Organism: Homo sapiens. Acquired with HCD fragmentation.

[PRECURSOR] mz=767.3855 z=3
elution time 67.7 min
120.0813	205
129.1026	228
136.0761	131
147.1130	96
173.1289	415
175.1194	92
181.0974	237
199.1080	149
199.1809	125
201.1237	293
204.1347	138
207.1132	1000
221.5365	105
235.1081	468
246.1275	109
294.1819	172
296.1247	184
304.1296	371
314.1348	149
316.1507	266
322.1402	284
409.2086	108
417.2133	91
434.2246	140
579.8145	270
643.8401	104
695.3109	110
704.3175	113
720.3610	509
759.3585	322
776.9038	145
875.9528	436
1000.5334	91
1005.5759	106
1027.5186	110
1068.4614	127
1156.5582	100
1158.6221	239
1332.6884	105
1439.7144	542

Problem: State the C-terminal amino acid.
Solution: Lysine, symbol K.

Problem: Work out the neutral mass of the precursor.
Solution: 2299.135 Da = 3 × (m/z − 1.00728).

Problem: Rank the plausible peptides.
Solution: SFSLDPTLPSVESQHQITEGK (99%)

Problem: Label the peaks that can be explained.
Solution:
- F immonium, 120.0813
- y1-H2O, 129.1026
- y1, 147.1130
- SL-CO internal, 173.1289
- PT-H2O internal, 181.0974
- PT internal, 199.1080
- SL internal, 201.1237
- y2, 204.1347
- a2, 207.1132
- b2, 235.1081
- DPT-H2O internal, 296.1247
- b3-H2O, 304.1296
- DPT internal, 314.1348
- y3-NH3, 316.1507
- b3, 322.1402
- b4-H2O, 417.2133
- y4, 434.2246
- y13(2+), 720.3610
- y14(2+), 776.9038
- y16(2+), 875.9528
- y9, 1027.5186
- y10, 1156.5582
- y13, 1439.7144

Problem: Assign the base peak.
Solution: The peak at m/z 207.1132 is assigned to a2, which represents the first 2 residues (SF), charge 1+, minus CO.

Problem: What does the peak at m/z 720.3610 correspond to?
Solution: m/z 720.3610 is assigned as y13(2+), that is, the last 13 residues (PSVESQHQITEGK), charge 2+.

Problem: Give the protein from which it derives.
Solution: Probable E3 ubiquitin-protein ligase HERC1 (HERC1, Q15751), residues 2465 to 2485.

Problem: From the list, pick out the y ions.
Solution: y1, y2, y4, y9, y10, y13, y14 and y16.